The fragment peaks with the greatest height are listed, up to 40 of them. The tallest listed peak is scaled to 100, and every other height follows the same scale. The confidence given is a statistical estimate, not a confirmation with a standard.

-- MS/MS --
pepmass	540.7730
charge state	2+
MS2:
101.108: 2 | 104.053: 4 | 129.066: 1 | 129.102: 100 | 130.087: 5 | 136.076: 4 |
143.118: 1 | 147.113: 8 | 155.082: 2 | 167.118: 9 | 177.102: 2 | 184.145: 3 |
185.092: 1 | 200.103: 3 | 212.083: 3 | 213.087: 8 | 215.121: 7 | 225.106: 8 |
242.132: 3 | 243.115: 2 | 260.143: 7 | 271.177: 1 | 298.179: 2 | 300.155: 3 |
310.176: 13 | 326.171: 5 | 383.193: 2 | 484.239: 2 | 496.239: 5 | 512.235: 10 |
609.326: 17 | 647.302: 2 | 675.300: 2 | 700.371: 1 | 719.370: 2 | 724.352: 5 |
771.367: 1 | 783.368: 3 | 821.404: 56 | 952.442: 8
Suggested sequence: KMPDIGEYK
Est. probability: 99%
PTMs: none; Explained intensity: 83%; Organism: Bacillus subtilis; Order taken from the database: G6-E7
Annotated peaks: 101.108 a1, 104.053 immonium M, 129.102 y1-H2O, 130.087 y1-NH3, 136.076 immonium Y, 147.113 y1, 185.092 int PD-CO, 213.087 int PD, 242.132 b2-H2O, 243.115 b2-NH3, 260.143 b2, 300.155 int IGE, 310.176 y2, 326.171 int PDI, 383.193 int PDIG, 496.239 y4, 512.235 int PDIGE, 609.326 y5, 675.300 int PDIGEY, 724.352 y6, 771.367 b7, 821.404 y7, 952.442 y8

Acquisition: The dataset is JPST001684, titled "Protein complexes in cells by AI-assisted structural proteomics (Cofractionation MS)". This one is from Bacillus subtilis subsp. subtilis str. 168. Sample conditions: strain: 168. Digest: trypsin. The mass spectrometer used for acquisition was Q Exactive.